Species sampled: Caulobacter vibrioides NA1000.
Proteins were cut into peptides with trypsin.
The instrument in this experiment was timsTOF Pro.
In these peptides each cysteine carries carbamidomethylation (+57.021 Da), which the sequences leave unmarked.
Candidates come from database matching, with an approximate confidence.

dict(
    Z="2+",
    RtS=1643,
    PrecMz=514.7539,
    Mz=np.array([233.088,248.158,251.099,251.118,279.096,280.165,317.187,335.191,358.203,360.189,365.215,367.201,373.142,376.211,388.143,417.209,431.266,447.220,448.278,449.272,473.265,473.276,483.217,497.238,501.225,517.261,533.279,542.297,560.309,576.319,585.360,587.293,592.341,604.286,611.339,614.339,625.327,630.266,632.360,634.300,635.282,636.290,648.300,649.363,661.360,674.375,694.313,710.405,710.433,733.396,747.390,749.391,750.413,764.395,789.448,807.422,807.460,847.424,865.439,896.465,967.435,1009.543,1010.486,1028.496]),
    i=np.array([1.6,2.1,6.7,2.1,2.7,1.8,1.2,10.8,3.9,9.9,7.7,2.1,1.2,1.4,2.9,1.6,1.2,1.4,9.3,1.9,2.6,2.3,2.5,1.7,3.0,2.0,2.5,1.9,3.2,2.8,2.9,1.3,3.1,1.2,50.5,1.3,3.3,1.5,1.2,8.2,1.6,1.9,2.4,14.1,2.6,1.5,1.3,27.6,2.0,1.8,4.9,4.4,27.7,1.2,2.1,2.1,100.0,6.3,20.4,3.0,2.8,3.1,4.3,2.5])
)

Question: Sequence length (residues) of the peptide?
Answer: It contains 9 residues.

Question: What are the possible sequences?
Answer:
1. YDTGNIFAK | 99%

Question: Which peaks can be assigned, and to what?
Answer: 251.099 = a2, 279.096 = b2, 365.215 = y3, 367.201 = y7-NH3^2, 388.143 = internal DTGN, 592.341 = y5, 649.363 = y6, 733.396 = y7-NH3, 750.413 = y7, 847.424 = y8-H2O, 865.439 = y8, 1028.496 = precursor
Further peaks fit a co-eluting peptide: GYPVYLSTK, 2+, precursor 514.28. Ions: 248.158 = y2, 335.191 = y3, 417.209 = b4, 448.278 = y4, 611.339 = y5, 710.405 = y6, 807.460 = y7